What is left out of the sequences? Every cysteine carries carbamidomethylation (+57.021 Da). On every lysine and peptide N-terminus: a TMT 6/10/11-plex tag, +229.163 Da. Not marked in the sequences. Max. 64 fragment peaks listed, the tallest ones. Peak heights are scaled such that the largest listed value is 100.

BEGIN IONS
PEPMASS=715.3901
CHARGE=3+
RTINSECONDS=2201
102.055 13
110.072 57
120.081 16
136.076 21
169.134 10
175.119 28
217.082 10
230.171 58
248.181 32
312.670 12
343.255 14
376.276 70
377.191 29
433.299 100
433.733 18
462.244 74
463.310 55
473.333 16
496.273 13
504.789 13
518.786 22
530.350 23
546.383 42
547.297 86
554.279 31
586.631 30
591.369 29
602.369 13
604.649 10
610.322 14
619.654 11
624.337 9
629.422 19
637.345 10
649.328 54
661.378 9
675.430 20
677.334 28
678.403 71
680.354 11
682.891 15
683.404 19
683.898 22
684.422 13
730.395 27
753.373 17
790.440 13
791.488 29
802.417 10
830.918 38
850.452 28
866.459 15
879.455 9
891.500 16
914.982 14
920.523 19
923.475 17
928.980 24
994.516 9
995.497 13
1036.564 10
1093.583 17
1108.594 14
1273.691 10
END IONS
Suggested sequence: EHQELGLGMELSQSK, 0.99
Molecular formula: C86[13C]8H156N22[15N]2O30S | Monoisotopic mass: 2143.1349 Da | Bond coverage: 13 of 14 | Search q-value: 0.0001 | From protein: Mitochondrial nucleoid associated protein 1 (Mtnap1, A0A8I6ADE6) | Taxon: Rattus norvegicus | Stretches of unproven order: E1-H2
What each peak is: 102.06 = imm. E | 110.07 = imm. H | 230.17 = whole tag | 312.67 = b3++ | 376.28 = y1 | 377.19 = b4++ | 433.73 = b5++ | 462.24 = b6++ | 463.31 = y2 | 496.27 = b2 | 518.79 = b7++ | 547.30 = b8++ | 591.37 = y3 | 624.34 = b3 | 661.38 = y4-NH3 | 677.33 = b10++ | 678.40 = y4 | 753.37 = b4 | 791.49 = y5 | 866.46 = b5 | 920.52 = y6 | 923.48 = b6 | 1036.56 = b7 | 1093.58 = b8 | 1108.59 = y8
Probable co-eluting peptide: LSNADIHGVHSENGPVLSEELGK (4+), giving 433.30 = y2 | 546.38 = y3 | 675.43 = y4 | 730.40 = b5 | 891.50 = y6 | 1273.69 = b10

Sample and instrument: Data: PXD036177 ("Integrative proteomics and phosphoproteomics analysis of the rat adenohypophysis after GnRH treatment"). organism=Rattus norvegicus. Sample conditions: material: adenohypophysis; multiplexed conditions: negative control and GnRH (gonadorelin) treated. Proteolysis: trypsin. Fragmentation by HCD; spectra measured on Q Exactive HF.